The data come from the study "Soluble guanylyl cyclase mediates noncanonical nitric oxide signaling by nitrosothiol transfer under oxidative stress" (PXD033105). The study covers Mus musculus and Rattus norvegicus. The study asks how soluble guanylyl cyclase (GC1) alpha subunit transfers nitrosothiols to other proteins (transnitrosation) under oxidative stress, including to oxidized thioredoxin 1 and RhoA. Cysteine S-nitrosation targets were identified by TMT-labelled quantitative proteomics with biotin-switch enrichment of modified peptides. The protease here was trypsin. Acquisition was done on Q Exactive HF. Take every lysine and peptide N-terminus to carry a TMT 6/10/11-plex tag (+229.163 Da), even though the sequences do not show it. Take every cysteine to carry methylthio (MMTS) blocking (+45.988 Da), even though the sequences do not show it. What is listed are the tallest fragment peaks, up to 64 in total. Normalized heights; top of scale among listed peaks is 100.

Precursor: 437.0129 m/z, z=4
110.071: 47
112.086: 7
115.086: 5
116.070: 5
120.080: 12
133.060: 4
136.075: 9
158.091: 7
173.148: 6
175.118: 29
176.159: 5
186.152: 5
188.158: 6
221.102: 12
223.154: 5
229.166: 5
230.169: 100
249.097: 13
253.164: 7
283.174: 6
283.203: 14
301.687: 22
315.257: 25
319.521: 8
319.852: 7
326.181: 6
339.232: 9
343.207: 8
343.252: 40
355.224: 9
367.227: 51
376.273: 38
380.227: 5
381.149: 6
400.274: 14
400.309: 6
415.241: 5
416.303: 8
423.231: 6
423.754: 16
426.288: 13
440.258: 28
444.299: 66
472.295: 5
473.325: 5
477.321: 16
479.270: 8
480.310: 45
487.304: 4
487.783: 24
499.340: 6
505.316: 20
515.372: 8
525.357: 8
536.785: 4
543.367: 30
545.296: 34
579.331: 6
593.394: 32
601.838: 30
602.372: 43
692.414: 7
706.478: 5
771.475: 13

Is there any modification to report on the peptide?
No reportable modification.

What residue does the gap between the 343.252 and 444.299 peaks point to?
Taking the difference yields 101.047, in agreement with threonine (T), residue mass 101.048.

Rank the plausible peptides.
{"ITVLDQHLRPPAR": "high"}

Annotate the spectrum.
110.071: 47 imm(H)
112.086: 7 imm(R-NH3)
115.086: 5 unassigned
116.070: 5 unassigned
120.080: 12 unassigned
133.060: 4 unassigned
136.075: 9 unassigned
158.091: 7 y1-NH3
173.148: 6 unassigned
175.118: 29 y1
176.159: 5 unassigned
186.152: 5 unassigned
188.158: 6 unassigned
221.102: 12 unassigned
223.154: 5 unassigned
229.166: 5 unassigned
230.169: 100 whole tag
249.097: 13 unassigned
253.164: 7 unassigned
283.174: 6 unassigned
283.203: 14 unassigned
301.687: 22 unassigned
315.257: 25 a1
319.521: 8 unassigned
319.852: 7 unassigned
326.181: 6 y3-NH3
339.232: 9 unassigned
343.207: 8 y3
343.252: 40 b1
355.224: 9 y6++
367.227: 51 unassigned
376.273: 38 unassigned
380.227: 5 unassigned
381.149: 6 internal-DQH
400.274: 14 unassigned
400.309: 6 unassigned
415.241: 5 y7-NH3++
416.303: 8 a2
423.231: 6 y4-NH3
423.754: 16 y7++
426.288: 13 b2-H2O
440.258: 28 y4
444.299: 66 b2
472.295: 5 unassigned
473.325: 5 unassigned
477.321: 16 unassigned
479.270: 8 y8-NH3++
480.310: 45 unassigned
487.304: 4 unassigned
487.783: 24 y8++
499.340: 6 unassigned
505.316: 20 unassigned
515.372: 8 a3
525.357: 8 b3-H2O
536.785: 4 y9-NH3++
543.367: 30 b3
545.296: 34 y9++
579.331: 6 y5-NH3
593.394: 32 unassigned
601.838: 30 y10++
602.372: 43 unassigned
692.414: 7 y6-NH3
706.478: 5 unassigned
771.475: 13 b5

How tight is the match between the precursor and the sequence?
That is an error of -4.9 ppm, since the calculated m/z is 437.0150.

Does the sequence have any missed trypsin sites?
No.

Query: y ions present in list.
y1, y3, y4, y6, y7, y8, y9 and y10.

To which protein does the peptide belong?
Alpha-tubulin N-acetyltransferase 1 (Atat1, Q8K341, Mus musculus), residues 15 to 27; the same sequence is also encoded elsewhere (other genes: 2).